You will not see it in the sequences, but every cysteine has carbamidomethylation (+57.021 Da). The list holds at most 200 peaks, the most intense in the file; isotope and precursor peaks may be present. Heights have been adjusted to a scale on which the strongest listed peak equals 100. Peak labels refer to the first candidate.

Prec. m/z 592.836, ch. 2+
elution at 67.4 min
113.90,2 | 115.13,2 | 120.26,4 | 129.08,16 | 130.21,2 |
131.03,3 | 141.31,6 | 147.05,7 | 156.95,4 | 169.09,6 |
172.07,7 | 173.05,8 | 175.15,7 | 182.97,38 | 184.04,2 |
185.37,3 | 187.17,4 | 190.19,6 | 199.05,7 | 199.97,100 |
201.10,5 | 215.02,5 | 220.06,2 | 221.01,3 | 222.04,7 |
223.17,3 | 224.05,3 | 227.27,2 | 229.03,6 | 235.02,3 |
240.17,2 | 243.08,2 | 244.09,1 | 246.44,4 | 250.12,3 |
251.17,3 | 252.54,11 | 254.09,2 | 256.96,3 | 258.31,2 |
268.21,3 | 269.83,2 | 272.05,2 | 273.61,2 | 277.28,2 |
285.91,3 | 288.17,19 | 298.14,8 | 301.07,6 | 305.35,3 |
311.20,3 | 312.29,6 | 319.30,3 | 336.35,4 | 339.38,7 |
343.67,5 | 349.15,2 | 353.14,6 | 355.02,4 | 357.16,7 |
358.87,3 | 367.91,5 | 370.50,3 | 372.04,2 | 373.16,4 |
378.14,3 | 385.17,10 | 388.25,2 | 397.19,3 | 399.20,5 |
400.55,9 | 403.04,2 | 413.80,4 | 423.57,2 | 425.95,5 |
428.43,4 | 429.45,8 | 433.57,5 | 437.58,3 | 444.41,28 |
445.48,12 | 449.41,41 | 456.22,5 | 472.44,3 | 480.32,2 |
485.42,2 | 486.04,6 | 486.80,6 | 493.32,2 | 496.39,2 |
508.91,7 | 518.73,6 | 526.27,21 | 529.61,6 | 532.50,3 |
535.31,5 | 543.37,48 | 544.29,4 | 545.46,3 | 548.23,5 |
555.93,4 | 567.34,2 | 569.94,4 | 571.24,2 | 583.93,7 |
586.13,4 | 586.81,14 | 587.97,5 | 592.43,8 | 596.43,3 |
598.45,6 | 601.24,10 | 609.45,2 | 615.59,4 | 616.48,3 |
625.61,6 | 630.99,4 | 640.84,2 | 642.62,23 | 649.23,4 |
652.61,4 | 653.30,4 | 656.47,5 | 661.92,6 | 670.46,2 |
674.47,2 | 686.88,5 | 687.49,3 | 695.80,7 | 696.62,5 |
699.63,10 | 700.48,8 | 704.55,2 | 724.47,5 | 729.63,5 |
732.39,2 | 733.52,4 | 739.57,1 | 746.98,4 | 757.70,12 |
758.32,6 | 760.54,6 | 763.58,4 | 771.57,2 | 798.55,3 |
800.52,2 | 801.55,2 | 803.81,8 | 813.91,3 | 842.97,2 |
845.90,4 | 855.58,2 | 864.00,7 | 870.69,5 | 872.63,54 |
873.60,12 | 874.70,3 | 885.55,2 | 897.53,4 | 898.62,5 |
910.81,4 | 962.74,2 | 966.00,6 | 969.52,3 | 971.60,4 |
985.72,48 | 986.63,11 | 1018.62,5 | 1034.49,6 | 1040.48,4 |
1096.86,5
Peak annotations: 175.15 -> y1 +R, 288.17 -> y2 +L, 444.41 -> y4 +GV, 642.62 -> y6 +VV, 757.70 -> y7 +D, 872.63 -> y8 +D, 985.72 -> y9 +I, 199.97 -> b2 +AQ, 428.43 -> b4 +ID, 798.55 -> b8, 897.53 -> b9 +V, 526.27 -> b5-NH3, 543.37 -> y5 or b5, 873.60 -> y8 iso1, 986.63 -> y9 iso1
Sequence: AQIDDVVGVLR
Assignment confidence: secure
Other candidates: none
Modified residues: none
Chemical formula: C51H89N15O17
Intensity explained: 34%
Backbone bonds with an ion: 8 of 10
Stretches of unproven order: A1-Q2

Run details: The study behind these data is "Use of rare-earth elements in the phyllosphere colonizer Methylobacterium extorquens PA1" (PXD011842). The sample comes from Methylorubrum extorquens PA1. Recorded for this sample: strain: PA1; material: bacterial cells. Peptides were produced with trypsin as the protease. Mass spectrometer: Orbitrap Fusion. Fragmentation method: HCD. Low-resolution MS/MS; allow 0.5 m/z on fragment masses.